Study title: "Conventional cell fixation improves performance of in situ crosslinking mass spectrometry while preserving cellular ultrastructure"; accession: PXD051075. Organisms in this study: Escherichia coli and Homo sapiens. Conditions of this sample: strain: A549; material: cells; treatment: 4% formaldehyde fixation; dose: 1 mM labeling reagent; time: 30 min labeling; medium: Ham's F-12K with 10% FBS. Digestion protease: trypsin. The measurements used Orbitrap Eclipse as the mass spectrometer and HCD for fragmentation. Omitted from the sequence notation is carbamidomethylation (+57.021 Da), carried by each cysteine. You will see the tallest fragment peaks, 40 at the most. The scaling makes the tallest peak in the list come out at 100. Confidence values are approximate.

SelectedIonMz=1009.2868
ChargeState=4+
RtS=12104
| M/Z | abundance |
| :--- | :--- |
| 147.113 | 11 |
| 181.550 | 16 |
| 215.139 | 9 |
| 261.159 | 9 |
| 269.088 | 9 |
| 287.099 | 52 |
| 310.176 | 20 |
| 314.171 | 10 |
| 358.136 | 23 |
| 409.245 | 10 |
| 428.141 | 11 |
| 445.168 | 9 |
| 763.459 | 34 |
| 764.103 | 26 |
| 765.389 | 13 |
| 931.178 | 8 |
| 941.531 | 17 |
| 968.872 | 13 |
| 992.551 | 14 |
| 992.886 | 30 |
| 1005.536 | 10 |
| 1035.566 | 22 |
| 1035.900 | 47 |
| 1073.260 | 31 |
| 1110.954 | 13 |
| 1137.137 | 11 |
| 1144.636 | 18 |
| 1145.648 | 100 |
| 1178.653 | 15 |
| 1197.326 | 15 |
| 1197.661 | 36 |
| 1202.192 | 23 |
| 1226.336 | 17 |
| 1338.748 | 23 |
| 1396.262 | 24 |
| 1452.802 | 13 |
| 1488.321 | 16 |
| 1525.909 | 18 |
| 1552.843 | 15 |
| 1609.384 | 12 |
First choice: DGNASGTTLLEALDCILPPTRPTDK(+56.03)PLRLPLQDVYK
Confidence in the match: uncertain
Assignments:
- 1145.648: y19 2+
- 287.099: b3
- 1035.900: y26 3+ iso1
- 1197.661: y31 3+ iso1
- 763.459: y12 2+
- 1073.260: y27 3+
- 992.886: y25 3+ iso1
- 764.103: y19 3+
- 1396.262: y23 2+
- 1202.192: y20 2+
- 358.136: b4
- 1338.748: y22 2+
- 1035.566: y26 3+
- 310.176: y2
- 1525.909: y12
- 1144.636: y29 3+
- 1226.336: y32 3+
- 1488.321: y25 2+
- 1552.843: y26 2+
- 1197.326: y31 3+
- 992.551: y25 3+
- 1110.954: y28 3+
- 1452.802: y24 2+
- 968.872: y24 3+
- 1609.384: y27 2+
- 1137.137: y19-NH3 2+
- 147.113: y1
- 428.141: b5-NH3
- 314.171: int. LEA
- 409.245: y3
- 269.088: b3-H2O
- 215.139: int. TL
- 445.168: b5
- 931.178: y23 3+